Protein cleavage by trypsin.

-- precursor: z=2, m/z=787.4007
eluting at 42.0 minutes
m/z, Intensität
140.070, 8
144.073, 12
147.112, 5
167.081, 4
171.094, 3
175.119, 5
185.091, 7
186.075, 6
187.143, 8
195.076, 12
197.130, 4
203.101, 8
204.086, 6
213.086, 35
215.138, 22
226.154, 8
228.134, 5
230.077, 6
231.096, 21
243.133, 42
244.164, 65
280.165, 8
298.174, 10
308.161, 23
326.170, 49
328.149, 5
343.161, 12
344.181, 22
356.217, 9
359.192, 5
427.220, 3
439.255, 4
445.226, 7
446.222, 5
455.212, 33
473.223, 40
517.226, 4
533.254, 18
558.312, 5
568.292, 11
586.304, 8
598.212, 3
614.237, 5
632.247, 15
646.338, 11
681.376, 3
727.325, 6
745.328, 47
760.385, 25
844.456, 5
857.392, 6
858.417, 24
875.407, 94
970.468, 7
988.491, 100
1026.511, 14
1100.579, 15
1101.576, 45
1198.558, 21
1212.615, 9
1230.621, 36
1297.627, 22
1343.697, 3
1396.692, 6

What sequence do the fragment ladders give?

Precursor m/z 787.4007 at 2+ works out to 1572.787 Da neutral mass.

y series from the C-terminal end, starting value H2O + H+ (19.018):
y1 147.112: +128.094 = K
y2 244.164: +97.052 = P
y3 359.192: +115.028 = D
y4 446.222: +87.030 = S
y5 533.254: +87.032 = S
y6 646.338: +113.084 = L/I
y7 760.385: +114.047 = N
y8 875.407: +115.022 = tentatively D
y9 988.491: +113.084 = L/I
y10 1101.576: +113.085 = L/I
y11 1230.621: +129.045 = E
y12 1343.697: +113.076 = L/I
Beyond the last y ion, up to the whole peptide (MH+): 230.10 = a gap that may be E + T, or M + V (this step gives no order)

Beginning at a proton (1.007), read the b ions from the N-terminus:
b2 231.096: +230.089 = a gap that may be E + T (this step gives no order)
b3 344.181: +113.085 = L/I
b4 473.223: +129.042 = E
b5 586.304: +113.081 = L/I

These steps get as far as <230.089>LELL<115.022>NLSSDPK, leaving the gaps open. Mass does not tell L from I, so L stands for either.

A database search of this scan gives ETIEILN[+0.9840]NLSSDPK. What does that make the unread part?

Gap 230.089 -> ET (230.090)
Gap 115.022 -> N[+0.9840] (115.027)
The peptide's calculated mass is 1572.788 Da.

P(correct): 98%
Fragment assignments: 147.11 (y1); 244.16 (y2); 359.19 (y3); 446.22 (y4); 533.25 (y5); 646.34 (y6); 760.39 (y7); 875.41 (y8); 988.49 (y9); 1101.58 (y10); 1230.62 (y11); 1343.70 (y12); 231.10 (b2); 344.18 (b3); 473.22 (b4); 586.30 (b5); 226.15 (y2-H2O); 857.39 (y8-H2O); 1212.62 (y11-H2O); 213.09 (b2-H2O); 326.17 (b3-H2O); 455.21 (b4-H2O); 568.29 (b5-H2O); 681.38 (b6-H2O); 203.10 (a2); 445.23 (a4); 558.31 (a5); 187.14 (internal TI-CO); 215.14 (internal TI); 228.13 (internal NL); 230.08 (internal N[+0.9840]N); 243.13 (internal IE); 343.16 (internal LN[+0.9840]N); 356.22 (internal IEI)